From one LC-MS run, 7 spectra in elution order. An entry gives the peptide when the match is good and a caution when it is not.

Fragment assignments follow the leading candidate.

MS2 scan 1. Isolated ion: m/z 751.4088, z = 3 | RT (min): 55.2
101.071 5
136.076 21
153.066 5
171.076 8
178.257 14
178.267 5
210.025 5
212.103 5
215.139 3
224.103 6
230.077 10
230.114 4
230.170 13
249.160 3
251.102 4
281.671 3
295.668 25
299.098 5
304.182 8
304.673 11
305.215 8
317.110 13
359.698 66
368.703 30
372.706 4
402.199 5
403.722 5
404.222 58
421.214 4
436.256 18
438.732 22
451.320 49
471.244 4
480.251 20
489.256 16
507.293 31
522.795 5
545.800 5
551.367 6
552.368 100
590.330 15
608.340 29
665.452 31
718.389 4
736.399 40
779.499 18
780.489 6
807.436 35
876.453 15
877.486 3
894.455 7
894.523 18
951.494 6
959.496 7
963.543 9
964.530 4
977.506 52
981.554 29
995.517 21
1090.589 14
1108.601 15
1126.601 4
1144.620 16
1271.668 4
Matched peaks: {"101.071": "imm. Q", "136.076": "imm. Y", "212.103": "int(TQ-H2O)", "215.139": "int(TL)", "230.077": "int(NN[Deamidated])", "230.114": "int(TQ)", "251.102": "int(YS)", "299.098": "int(SNN[Deamidated]-H2O)", "305.215": "tag ion", "317.110": "int(SNN[Deamidated])", "436.256": "b(1)", "451.320": "y(1)", "507.293": "b(2)", "552.368": "y(2)", "590.330": "b(3)-H2O", "608.340": "b(3)", "665.452": "y(3)", "718.389": "b(4)-H2O", "736.399": "b(4)", "807.436": "b(5)", "876.453": "b(6)-H2O", "894.523": "y(5)", "963.543": "y(6)-H2O", "964.530": "y(6)-NH3", "977.506": "b(7)-H2O", "981.554": "y(6)", "995.517": "b(7)", "1090.589": "b(8)-H2O", "1108.601": "b(8)", "1126.601": "y(7)-H2O", "1144.620": "y(7)", "1271.668": "b(9)"}
Sequences that fit:
  [TMTpro]-MATQASTLYSNN[Deamidated]ITK[TMTpro] 0.50
  [TMTpro]-MATQASTLYSN[Deamidated]NITK[TMTpro] 0.50
The fragments leave the site open.
Taxon: Mus musculus

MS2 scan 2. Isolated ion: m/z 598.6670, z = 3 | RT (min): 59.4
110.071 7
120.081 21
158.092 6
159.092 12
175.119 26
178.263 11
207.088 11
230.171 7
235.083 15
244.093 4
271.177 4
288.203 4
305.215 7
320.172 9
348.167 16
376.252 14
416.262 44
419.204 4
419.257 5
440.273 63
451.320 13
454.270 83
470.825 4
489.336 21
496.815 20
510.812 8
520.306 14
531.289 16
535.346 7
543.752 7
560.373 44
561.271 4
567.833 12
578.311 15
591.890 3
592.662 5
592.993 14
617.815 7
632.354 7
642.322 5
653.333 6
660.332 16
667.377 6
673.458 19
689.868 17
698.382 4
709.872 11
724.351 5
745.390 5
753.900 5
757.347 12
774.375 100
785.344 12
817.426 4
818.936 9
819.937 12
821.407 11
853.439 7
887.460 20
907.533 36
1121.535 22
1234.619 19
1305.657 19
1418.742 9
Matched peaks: {"110.071": "imm. H", "158.092": "y(1)-NH3", "175.119": "y(1)", "207.088": "int(D[Dehydrated]H-CO)", "235.083": "int(D[Dehydrated]H)", "244.093": "int(NE)", "271.177": "y(2)-NH3", "288.203": "y(2)", "305.215": "tag ion", "348.167": "int(ID[Dehydrated]H)", "376.252": "b(1)", "416.262": "y(3)", "419.204": "int(AID[Dehydrated]H)", "454.270": "b(6)++", "489.336": "b(2)", "510.812": "b(7)++", "531.289": "y(4)", "560.373": "b(3)", "561.271": "y(9)++", "567.833": "b(8)++", "592.662": "precursor-H2O+++", "592.993": "precursor-NH3+++", "617.815": "y(10)++", "632.354": "b(9)++", "642.322": "y(5)-H2O", "653.333": "y(11)++", "660.332": "y(5)", "673.458": "b(4)", "689.868": "b(10)++", "709.872": "y(12)++", "745.390": "b(11)-NH3++", "753.900": "b(11)++", "757.347": "y(6)-NH3", "774.375": "y(6)", "887.460": "y(7)", "907.533": "b(6)", "1121.535": "y(9)", "1234.619": "y(10)", "1305.657": "y(11)", "1418.742": "y(12)"}
Sequences that fit:
  [TMTpro]-ALAID[Dehydrated]HLNEDQLR 0.90
Modified residues: a TMTpro tag on the N-terminus and dehydration on D5; Precursor error: +2.0 ppm; Taxon: Mus musculus

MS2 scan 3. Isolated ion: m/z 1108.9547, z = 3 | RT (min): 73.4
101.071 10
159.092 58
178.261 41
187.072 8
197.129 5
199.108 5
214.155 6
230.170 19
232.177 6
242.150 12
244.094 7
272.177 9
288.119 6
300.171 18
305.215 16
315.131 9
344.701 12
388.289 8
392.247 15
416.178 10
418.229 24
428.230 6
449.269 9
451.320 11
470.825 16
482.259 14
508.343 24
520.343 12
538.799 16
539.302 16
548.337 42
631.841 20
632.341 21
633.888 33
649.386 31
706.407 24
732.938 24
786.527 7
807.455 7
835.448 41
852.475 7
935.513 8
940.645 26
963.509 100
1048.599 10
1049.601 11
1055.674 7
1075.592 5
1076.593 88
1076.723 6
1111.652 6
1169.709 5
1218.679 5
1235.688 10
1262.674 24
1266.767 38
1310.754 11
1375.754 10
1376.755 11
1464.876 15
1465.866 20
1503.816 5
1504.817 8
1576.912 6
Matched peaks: {"101.071": "imm. Q", "159.092": "imm. W", "187.072": "int(GE)", "199.108": "int(PT)", "214.155": "int(QI-CO)", "242.150": "int(QI)", "244.094": "int(NE)", "272.177": "int(IW-CO)", "288.119": "int(TGE)", "300.171": "int(IW)", "305.215": "tag ion", "315.131": "int(GEQ)", "392.247": "b(1)", "416.178": "int(TGEQ)", "428.230": "int(QIW)", "449.269": "b(2)", "451.320": "y(1)", "470.825": "y(3)++", "508.343": "y(2)", "520.343": "a(3)", "548.337": "b(3)", "633.888": "y(6)++", "649.386": "b(4)", "706.407": "b(5)", "732.938": "y(8)++", "807.455": "a(6)", "835.448": "b(6)", "935.513": "a(7)", "940.645": "y(3)", "963.509": "b(7)", "1048.599": "a(8)", "1049.601": "a(8) isotope", "1055.674": "y(4)", "1076.593": "b(8)", "1169.709": "y(5)", "1262.674": "b(9)", "1266.767": "y(6)", "1375.754": "b(10)", "1376.755": "b(10) isotope", "1464.876": "y(8)", "1503.816": "b(11)", "1504.817": "b(11) isotope"}
Sequences that fit:
  [TMTpro]-SGVTGEQIWLQINEPTPNDK[TMTpro]GK[TMTpro] as its M+1 isotope 0.95
Modified residues: a TMTpro tag on the N-terminus, a TMTpro tag on K20 and a TMTpro tag on K22; Taxon: Mus musculus

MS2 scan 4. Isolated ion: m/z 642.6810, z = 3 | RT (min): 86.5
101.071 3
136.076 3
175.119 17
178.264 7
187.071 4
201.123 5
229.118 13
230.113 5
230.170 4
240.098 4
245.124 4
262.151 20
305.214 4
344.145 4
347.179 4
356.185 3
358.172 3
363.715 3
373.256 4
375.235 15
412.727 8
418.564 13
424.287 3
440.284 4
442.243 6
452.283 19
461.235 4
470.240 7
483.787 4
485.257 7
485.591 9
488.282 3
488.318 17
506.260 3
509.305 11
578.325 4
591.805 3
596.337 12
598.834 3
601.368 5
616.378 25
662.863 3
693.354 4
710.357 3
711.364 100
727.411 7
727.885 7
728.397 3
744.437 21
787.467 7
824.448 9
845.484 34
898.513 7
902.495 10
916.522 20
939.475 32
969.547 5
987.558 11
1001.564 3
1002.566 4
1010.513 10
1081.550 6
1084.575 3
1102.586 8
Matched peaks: {"101.071": "imm. Q", "175.119": "y(1)", "187.071": "int(DA)", "201.123": "int(LS)", "229.118": "int(DL)", "230.113": "int(TQ)", "245.124": "y(2)-NH3", "262.151": "y(2)", "305.214": "tag ion", "344.145": "int(DLD)", "358.172": "int(TQQ)", "363.715": "y(6)-H2O++", "375.235": "y(3)", "424.287": "a(1)", "452.283": "b(1)", "488.318": "y(4)", "509.305": "b(2)", "578.325": "b(3)-H2O", "596.337": "b(3)", "616.378": "y(5)", "693.354": "b(4)-H2O", "711.364": "b(4)", "727.411": "y(6)-NH3", "744.437": "y(6)", "824.448": "b(5)", "845.484": "y(7)", "898.513": "y(8)-H2O", "916.522": "y(8)", "939.475": "b(6)", "969.547": "y(9)-H2O", "987.558": "y(9)", "1010.513": "b(7)", "1081.550": "b(8)", "1084.575": "y(10)-H2O", "1102.586": "y(10)"}
Sequences that fit:
  [TMTpro]-FGSDLDAATQQLLSR 0.99
Modified residues: a TMTpro tag on the N-terminus; Precursor error: +1.7 ppm; Taxon: Mus musculus

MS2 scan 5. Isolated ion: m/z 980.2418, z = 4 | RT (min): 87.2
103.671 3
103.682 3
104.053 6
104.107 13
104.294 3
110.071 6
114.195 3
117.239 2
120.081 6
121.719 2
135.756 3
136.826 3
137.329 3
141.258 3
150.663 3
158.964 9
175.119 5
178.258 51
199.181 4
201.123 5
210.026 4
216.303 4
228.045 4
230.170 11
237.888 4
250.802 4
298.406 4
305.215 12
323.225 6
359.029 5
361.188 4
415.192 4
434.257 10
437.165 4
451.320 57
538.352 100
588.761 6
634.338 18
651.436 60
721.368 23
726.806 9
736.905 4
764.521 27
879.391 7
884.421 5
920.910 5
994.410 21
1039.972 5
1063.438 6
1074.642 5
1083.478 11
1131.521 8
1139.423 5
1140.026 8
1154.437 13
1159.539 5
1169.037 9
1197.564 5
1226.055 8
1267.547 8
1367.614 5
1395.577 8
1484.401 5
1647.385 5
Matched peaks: {"104.053": "imm. M", "110.071": "imm. H", "120.081": "imm. F", "201.123": "int(SL)", "305.215": "tag ion", "434.257": "b(1)", "451.320": "y(1)", "538.352": "y(2)", "651.436": "y(3)", "764.521": "y(4)", "879.391": "b(5)-H2O", "994.410": "b(6)", "1039.972": "b(15)++", "1083.478": "b(16)++", "1140.026": "b(17)++", "1154.437": "b(7)", "1159.539": "b(18)-H2O++", "1367.614": "b(24)-H2O++", "1395.577": "b(9)"}
Sequences that fit:
  [TMTpro]-ESESC[Carbamidomethyl]D[Dehydrated]C[Carbamidomethyl]LQGFQLTHSLGGGTGSGMGTLLISK[TMTpro] 0.10
  [TMTpro]-ES[Dehydrated]ESC[Carbamidomethyl]DC[Carbamidomethyl]LQGFQLTHSLGGGTGSGMGTLLISK[TMTpro] 0.10
  [TMTpro]-ESES[Dehydrated]C[Carbamidomethyl]DC[Carbamidomethyl]LQGFQLTHSLGGGTGSGMGTLLISK[TMTpro] 0.10
  [TMTpro]-ESE[Dehydrated]SC[Carbamidomethyl]DC[Carbamidomethyl]LQGFQLTHSLGGGTGSGMGTLLISK[TMTpro] 0.10
  something unlisted 0.60
The fragments leave the site open.

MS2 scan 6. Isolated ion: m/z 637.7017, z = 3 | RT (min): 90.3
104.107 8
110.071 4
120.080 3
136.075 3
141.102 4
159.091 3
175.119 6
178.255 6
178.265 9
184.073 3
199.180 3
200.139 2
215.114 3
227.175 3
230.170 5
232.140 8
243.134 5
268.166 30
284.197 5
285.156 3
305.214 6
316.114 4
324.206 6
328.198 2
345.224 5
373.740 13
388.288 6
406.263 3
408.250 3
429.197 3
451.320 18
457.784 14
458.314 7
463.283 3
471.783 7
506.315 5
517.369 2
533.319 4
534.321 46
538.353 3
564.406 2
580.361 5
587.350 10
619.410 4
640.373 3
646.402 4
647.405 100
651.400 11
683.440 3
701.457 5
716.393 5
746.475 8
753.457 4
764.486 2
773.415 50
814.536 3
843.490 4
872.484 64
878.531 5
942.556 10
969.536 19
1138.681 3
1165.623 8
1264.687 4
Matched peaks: {"175.119": "y(1)", "199.180": "int(LL-CO)", "215.114": "y(2)-NH3", "227.175": "int(LL)", "232.140": "y(2)", "243.134": "int(EL)", "284.197": "int(AIV)", "305.214": "tag ion", "316.114": "int(GEE)", "328.198": "y(3)-NH3", "345.224": "y(3)", "406.263": "b(1)", "429.197": "int(GEEL)", "463.283": "b(2)", "534.321": "b(3)", "587.350": "y(5)", "619.410": "a(4)", "647.405": "b(4)", "716.393": "y(6)", "746.475": "b(5)", "773.415": "y(7)", "843.490": "b(6)", "872.484": "y(8)", "942.556": "b(7)", "969.536": "y(9)", "1138.681": "b(9)", "1165.623": "y(11)", "1264.687": "y(12)"}
Sequences that fit:
  [TMTpro]-TGAIVD[Dehydrated]VPVGEELLGR 0.90
Modified residues: a TMTpro tag on the N-terminus and dehydration on D6; Precursor error: +1.8 ppm; Taxon: Mus musculus

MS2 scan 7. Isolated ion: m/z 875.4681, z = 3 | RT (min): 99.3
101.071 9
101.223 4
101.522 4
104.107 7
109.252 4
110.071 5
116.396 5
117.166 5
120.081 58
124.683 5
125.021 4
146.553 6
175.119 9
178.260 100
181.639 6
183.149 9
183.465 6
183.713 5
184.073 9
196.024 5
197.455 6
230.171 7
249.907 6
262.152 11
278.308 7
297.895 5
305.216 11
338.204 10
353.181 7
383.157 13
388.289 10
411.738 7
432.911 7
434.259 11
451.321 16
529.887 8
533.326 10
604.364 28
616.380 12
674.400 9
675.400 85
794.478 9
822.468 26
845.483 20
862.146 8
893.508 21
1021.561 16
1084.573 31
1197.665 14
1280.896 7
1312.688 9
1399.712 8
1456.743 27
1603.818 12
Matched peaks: {"101.071": "imm. Q", "120.081": "imm. F", "175.119": "y(1)", "262.152": "y(2)", "305.216": "tag ion", "353.181": "int(LD[Dehydrated]AA)", "434.259": "b(1)", "533.326": "b(2)", "604.364": "b(3)", "616.380": "y(5)", "675.400": "b(4)", "794.478": "a(5)", "822.468": "b(5)", "845.483": "y(7)", "893.508": "b(6)", "1021.561": "b(7)", "1084.573": "y(10)", "1197.665": "y(11)", "1312.688": "b(10)", "1399.712": "y(13)", "1456.743": "y(14)", "1603.818": "y(15)"}
Sequences that fit:
  [TMTpro]-EVAAFAQFGSDLD[Dehydrated]AATQQLLSR 0.85
  something unlisted 0.15
Modified residues: a TMTpro tag on the N-terminus and dehydration on D13; Precursor error: +9.8 ppm; Taxon: Mus musculus

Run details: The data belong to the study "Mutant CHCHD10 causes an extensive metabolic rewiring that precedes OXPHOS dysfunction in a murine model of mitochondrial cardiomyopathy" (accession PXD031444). The sample was taken from Mus musculus. Peptides were generated by digestion with trypsin. Instrument: Orbitrap Fusion Lumos; fragmentation: HCD.